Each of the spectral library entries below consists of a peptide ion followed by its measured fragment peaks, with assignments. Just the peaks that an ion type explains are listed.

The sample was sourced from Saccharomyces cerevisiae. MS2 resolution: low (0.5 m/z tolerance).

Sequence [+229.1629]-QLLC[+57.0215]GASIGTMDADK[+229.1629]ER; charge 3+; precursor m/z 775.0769
(330.13, 0.065) (a(1))
(331.07, 0.677) (y(3)++)
(358.10, 0.278) (b(1))
(359.26, 0.057) (b(1) isotope)
(424.28, 1.000) (y(5)++)
(471.34, 0.388) (b(2))
(584.34, 0.484) (b(3))
(585.24, 0.084) (b(3) isotope)
(597.75, 0.069) (y(8)++)
(626.68, 0.171) (y(9)++)
(726.14, 0.123) (y(11)++)
(739.10, 0.073) (b(12)++)
(744.41, 0.193) (b(4))
(790.88, 0.099) (y(13)++)
(801.48, 0.072) (b(5))
(847.34, 0.140) (y(5))
(870.58, 0.396) (y(14)++)
(872.48, 0.248) (b(6))
(873.58, 0.083) (b(6) isotope)
(927.03, 0.358) (y(15)++)
(942.40, 0.101) (b(7)-NH3)
(959.52, 0.200) (b(7))
(960.44, 0.076) (b(7) isotope)
(962.42, 0.151) (y(6))
(983.76, 0.648) (y(16)++)
(1054.58, 0.142) (b(8)-H2O)
(1055.55, 0.088) (b(8)-H2O isotope)
(1072.67, 0.079) (b(8))
(1074.79, 0.381) (b(16)++)
(1234.66, 0.077) (y(9)-NH3)
(1251.52, 0.170) (y(9))
(1252.46, 0.108) (y(9) isotope)
(1476.61, 0.254) (b(12))
(1477.67, 0.232) (b(12) isotope)
(1662.73, 0.164) (b(14))
Confidence in the match: almost certain, 99%

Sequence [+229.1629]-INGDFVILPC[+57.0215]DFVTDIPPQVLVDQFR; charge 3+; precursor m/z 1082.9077
(450.34, 0.038) (y(3))
(565.21, 0.058) (y(4))
(599.76, 0.276) (y(10)++ or b(9)++)
(656.31, 0.030) (y(11)++)
(664.30, 0.049) (y(5))
(777.34, 0.110) (y(6))
(875.37, 0.056) (b(6))
(876.45, 0.078) (y(7))
(877.64, 0.027) (y(7) isotope)
(911.01, 0.038) (b(14)++)
(988.56, 0.341) (b(7))
(989.71, 0.164) (b(7) isotope)
(1024.90, 0.101) (y(17)++ or b(16)++)
(1064.81, 0.152) (b(17)-H2O++ or y(18)-H2O++)
(1101.60, 0.701) (y(9) or b(8))
(1198.59, 1.000) (y(10))
(1199.64, 0.678) (y(10) isotope)
(1311.75, 0.046) (y(11))
(1719.72, 0.026) (b(13))
Confidence in the match: almost certain, 99%

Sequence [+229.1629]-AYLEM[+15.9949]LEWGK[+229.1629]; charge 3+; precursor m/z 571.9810
(310.23, 0.144) (y(3)++)
(376.30, 0.130) (y(1))
(427.21, 0.101) (b(5)++)
(431.72, 0.434) (y(5)++)
(433.29, 0.824) (y(2))
(434.31, 0.066) (y(2) isotope)
(483.83, 0.298) (b(6)++)
(548.35, 1.000) (b(7)++)
(577.30, 0.022) (b(3))
(619.38, 0.598) (y(3))
(620.38, 0.086) (y(3) isotope)
(641.45, 0.598) (b(8)++)
(669.95, 0.176) (b(9)++)
(706.35, 0.048) (b(4))
(853.44, 0.150) (b(5))
(861.42, 0.038) (y(5))
(966.43, 0.059) (b(6))
(1095.51, 0.253) (b(7))
(1096.66, 0.059) (b(7) isotope)
Confidence in the match: almost certain, 99%

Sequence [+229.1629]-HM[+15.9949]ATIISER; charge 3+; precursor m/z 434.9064
(257.63, 0.238) (b(2)++)
(293.14, 0.178) (b(3)++)
(334.63, 0.273) (b(4)-H2O++)
(343.69, 0.221) (b(4)++)
(367.15, 0.122) (b(1))
(391.21, 0.477) (y(3))
(428.94, 1.000) (parent-H2O+++)
(468.73, 0.063) (y(8)++)
(504.22, 0.364) (y(4))
(505.06, 0.052) (y(4) isotope)
(617.31, 0.211) (y(5))
(718.29, 0.131) (y(6))
(719.49, 0.030) (y(6) isotope)
Confidence in the match: almost certain, 99%